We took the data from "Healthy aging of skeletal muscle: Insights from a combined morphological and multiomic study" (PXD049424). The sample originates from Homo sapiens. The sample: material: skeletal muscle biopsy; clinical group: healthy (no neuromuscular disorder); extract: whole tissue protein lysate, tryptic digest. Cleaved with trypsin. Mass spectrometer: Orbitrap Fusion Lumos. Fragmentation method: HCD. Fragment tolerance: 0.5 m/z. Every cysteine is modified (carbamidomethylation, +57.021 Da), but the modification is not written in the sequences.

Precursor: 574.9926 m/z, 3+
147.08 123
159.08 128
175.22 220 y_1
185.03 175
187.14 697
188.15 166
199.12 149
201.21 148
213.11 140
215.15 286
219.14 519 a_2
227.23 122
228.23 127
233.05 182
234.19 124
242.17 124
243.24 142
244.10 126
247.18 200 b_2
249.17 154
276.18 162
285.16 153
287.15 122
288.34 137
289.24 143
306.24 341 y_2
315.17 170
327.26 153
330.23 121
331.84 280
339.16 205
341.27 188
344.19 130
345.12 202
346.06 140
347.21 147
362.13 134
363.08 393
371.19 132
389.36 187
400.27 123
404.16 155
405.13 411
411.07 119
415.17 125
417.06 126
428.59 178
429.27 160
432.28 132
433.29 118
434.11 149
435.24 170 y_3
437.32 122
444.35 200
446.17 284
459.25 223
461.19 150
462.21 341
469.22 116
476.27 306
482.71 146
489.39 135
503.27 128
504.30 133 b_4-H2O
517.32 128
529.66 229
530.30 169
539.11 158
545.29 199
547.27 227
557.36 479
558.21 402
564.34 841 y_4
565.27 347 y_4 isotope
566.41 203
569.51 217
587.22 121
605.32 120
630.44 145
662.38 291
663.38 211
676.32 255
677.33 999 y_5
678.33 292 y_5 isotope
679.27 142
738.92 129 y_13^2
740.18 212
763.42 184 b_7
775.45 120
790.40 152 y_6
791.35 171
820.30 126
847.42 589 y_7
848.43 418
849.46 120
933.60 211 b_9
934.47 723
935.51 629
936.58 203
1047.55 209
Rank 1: VFFKAGLLGLLEEMR (secure)
Elemental formula: C81H131N19O20S | Calculated monoisotopic mass: 1721.9538 Da | Bonds covered: 9 of 14 | Precursor neutral mass: 1721.956 Da